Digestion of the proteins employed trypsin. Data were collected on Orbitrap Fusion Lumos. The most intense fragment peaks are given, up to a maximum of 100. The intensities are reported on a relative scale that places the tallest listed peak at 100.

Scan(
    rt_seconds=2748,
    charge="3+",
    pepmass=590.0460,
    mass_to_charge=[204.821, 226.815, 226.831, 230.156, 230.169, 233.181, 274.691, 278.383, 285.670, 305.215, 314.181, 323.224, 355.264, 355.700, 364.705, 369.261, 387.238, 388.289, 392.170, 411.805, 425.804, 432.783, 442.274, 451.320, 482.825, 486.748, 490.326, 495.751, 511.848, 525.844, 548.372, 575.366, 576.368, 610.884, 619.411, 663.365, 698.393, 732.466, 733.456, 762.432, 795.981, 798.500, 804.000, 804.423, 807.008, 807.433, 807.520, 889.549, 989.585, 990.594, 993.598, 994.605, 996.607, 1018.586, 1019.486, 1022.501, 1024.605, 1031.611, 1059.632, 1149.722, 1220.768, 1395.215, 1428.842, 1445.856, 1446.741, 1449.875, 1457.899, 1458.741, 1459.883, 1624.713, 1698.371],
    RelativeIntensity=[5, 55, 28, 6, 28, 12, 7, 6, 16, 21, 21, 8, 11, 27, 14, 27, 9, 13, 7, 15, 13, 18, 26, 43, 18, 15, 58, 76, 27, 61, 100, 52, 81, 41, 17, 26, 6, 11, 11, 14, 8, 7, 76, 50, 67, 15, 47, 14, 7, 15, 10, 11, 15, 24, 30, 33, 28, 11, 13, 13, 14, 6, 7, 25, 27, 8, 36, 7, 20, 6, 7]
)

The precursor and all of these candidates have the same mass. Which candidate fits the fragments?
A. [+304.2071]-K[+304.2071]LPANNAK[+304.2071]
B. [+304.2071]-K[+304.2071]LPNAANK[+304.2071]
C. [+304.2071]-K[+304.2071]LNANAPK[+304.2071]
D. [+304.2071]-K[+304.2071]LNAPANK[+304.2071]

Best fit: C

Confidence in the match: 99%
Explained peaks: 274.691 = y2^2, 305.215 = whole tag, 369.261 = b1^2, 425.804 = b2^2, 451.320 = y1, 482.825 = b3^2, 548.372 = y2, 575.366 = b5^2, 610.884 = b6^2, 619.411 = y3, 733.456 = y4, 1031.611 = y7, 1149.722 = b5, 1220.768 = b6